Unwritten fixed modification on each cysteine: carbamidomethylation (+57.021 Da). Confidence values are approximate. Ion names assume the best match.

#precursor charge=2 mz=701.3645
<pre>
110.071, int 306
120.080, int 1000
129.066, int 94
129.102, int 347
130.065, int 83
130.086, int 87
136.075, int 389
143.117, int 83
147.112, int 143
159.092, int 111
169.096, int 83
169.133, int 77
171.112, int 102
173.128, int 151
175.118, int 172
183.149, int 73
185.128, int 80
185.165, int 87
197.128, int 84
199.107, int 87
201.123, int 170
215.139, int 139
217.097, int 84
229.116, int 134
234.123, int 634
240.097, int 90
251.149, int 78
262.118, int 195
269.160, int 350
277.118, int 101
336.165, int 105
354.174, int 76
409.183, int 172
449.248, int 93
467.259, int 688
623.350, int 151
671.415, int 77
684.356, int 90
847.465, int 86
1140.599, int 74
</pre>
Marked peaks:
- 110.071: Imm-H
- 120.080: Imm-F
- 143.117: internal LG-CO
- 169.133: internal VP-CO
- 171.112: internal LG
- 197.128: internal VP
- 199.107: internal PT
- 234.123: a2
- 251.149: y2-H2O
- 262.118: b2
- 269.160: y2
- 277.118: internal FE
- 336.165: internal PTH
- 409.183: b3
- 449.248: y4-H2O
- 467.259: y4
- 623.350: y6
- 847.465: y8-NH3
- 1140.599: y10
Matches: {"NFFEQLGVPTHL": "80%"}
Precursor neutral mass: 1400.714 Da

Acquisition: Digested with trypsin. Instrument: Orbitrap Exploris 480, HCD.